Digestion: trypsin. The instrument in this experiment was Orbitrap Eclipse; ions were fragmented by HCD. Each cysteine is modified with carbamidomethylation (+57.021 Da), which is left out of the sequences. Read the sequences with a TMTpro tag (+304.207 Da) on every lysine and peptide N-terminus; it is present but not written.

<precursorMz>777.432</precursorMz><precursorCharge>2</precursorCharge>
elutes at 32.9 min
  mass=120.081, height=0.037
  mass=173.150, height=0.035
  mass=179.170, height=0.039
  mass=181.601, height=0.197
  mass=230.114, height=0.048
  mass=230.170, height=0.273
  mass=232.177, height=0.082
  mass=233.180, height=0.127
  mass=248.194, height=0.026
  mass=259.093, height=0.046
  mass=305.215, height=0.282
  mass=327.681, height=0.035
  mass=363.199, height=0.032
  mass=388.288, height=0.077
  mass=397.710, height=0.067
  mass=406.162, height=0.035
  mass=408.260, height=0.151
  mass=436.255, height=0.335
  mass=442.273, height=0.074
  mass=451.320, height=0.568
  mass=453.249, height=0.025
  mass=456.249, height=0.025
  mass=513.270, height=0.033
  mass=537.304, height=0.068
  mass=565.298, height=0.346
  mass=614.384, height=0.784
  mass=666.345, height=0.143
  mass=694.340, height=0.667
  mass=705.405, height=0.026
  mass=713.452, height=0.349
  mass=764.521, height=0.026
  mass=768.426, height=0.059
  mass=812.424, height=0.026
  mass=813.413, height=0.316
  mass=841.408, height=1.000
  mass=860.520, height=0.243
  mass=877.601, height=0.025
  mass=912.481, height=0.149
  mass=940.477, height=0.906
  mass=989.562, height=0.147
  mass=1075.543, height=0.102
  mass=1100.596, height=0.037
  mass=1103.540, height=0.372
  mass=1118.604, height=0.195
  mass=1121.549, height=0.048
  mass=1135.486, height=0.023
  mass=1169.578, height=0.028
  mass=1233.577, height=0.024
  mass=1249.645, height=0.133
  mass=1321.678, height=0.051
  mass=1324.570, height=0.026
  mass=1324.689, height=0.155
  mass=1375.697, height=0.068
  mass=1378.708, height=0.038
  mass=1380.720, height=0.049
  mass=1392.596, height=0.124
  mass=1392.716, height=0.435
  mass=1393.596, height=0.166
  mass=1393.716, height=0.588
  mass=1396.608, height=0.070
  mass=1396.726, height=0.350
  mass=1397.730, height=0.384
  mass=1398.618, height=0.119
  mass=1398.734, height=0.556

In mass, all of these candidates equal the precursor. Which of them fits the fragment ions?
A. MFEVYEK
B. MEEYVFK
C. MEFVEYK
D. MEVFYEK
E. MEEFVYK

E
Totals of matched b and y ions: 4 for A, 8 for B, 8 for C, 6 for D and 12 for E.

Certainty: secure, 99%
Peak annotations: b4 at 841.408; b5 at 940.477; y2 at 614.384; b3 at 694.340; y1 at 451.320; b6 at 1103.540; y3 at 713.452; b2 at 565.298; b1 at 436.255; a4 at 813.413; whole tag at 305.215; y4 at 860.520; y6 at 1118.604; a1 at 408.260; a5 at 912.481; y5 at 989.562; a3 at 666.345; a6 at 1075.543; a2 at 537.304; prec-H2O²⁺ at 768.426; internal-EE at 259.093; immonium F at 120.081; y6-H2O at 1100.596; internal-EEF at 406.162